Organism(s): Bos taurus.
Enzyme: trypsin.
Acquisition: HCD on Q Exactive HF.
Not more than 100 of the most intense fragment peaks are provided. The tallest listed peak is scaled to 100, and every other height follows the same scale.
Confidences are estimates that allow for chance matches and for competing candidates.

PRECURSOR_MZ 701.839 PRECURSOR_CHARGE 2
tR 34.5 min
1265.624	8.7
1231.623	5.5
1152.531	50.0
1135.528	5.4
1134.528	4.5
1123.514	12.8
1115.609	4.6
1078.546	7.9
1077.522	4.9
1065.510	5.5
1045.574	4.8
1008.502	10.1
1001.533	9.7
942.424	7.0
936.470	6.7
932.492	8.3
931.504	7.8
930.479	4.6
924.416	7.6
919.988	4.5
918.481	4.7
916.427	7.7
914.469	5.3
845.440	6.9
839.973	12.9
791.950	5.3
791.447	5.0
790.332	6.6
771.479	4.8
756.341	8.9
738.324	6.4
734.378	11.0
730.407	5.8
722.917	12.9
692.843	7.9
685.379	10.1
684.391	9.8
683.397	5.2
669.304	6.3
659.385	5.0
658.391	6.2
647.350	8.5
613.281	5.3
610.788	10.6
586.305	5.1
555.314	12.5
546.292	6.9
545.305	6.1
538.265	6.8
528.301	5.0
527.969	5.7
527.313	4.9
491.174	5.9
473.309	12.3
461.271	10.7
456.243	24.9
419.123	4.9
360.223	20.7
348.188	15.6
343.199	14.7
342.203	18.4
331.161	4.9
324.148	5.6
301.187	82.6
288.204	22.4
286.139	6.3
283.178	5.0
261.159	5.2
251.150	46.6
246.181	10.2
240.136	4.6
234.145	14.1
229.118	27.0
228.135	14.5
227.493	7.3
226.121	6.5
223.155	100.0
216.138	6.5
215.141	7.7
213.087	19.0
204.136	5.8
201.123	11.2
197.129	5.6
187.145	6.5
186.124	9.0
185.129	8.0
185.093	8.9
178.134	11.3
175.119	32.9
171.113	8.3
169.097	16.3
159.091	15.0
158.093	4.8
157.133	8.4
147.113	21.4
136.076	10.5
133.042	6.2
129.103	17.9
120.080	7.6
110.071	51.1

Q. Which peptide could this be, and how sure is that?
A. HISEAMSWLNSK
Certainty: almost certain, 99%
Also possible: none

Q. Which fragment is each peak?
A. 110.071 -> imm(H), 129.103 -> y1-18, 147.113 -> y1, 159.091 -> imm(W), 216.138 -> y2-18, 223.155 -> a2, 234.145 -> y2, 251.150 -> b2, 331.161 -> y3-17, 348.188 -> y3, 461.271 -> y4, 538.265 -> b5, 647.350 -> y5, 669.304 -> b6, 692.843 -> precursor-18^2+, 734.378 -> y6, 738.324 -> b7-18, 756.341 -> b7, 924.416 -> b8-18, 936.470 -> y8, 942.424 -> b8, 1065.510 -> y9, 1134.528 -> y10-18, 1135.528 -> y10-17, 1152.531 -> y10, 1265.624 -> y11

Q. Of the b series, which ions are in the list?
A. b2, b5, b6, b7 and b8.

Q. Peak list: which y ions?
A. y1, y2, y3, y4, y5, y6, y8, y9, y10 and y11.